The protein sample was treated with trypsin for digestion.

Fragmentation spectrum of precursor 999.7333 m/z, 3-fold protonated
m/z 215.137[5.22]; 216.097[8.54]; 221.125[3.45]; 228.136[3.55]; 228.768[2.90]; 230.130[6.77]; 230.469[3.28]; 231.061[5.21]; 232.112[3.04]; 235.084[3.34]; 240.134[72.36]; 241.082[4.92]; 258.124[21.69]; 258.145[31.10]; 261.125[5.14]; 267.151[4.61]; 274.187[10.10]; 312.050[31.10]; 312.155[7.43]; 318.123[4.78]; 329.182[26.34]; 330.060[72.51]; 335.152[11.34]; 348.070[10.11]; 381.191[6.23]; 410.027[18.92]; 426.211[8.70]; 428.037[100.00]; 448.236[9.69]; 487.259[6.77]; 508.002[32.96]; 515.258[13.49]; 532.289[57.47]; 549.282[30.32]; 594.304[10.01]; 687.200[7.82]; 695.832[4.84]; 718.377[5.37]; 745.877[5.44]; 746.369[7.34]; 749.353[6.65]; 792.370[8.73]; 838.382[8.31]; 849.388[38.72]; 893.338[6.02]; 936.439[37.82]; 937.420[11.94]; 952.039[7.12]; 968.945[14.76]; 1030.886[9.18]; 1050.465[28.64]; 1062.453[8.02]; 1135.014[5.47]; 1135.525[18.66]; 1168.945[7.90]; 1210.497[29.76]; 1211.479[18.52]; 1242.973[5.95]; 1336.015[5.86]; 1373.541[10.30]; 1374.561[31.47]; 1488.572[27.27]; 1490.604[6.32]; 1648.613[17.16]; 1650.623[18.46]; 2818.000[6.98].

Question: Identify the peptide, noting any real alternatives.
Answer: ASVAWFFEGC(+57.02)GHC(+57.02)DYC(+57.02)NSGNETLC(+57.02)R
ID confidence: 99%

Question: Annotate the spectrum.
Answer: 240.134 is b3-18, 849.388 is y7, 936.439 is y8, 258.145 is b3, 549.282 is y4, 1210.497 is y10, 1050.465 is y9, 1488.572 is y12, 329.182 is b4, 1648.613 is y13, 515.258 is b5, 335.152 is y2, 1373.541 is y11, 448.236 is y3, 792.370 is y6, 893.338 is y14^2, 318.123 is y2-17

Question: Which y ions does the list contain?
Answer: y2, y3, y4, y6, y7, y8, y9, y10, y11, y12, y13 and y14.

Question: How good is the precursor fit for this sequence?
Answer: m/z calculated: 999.7318. Resulting error: +1.5 ppm.

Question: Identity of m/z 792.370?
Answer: The peak at m/z 792.370 is y6: the last 6 residues (NETLCR), charge 1+.

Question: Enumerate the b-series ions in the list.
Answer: b3, b4 and b5.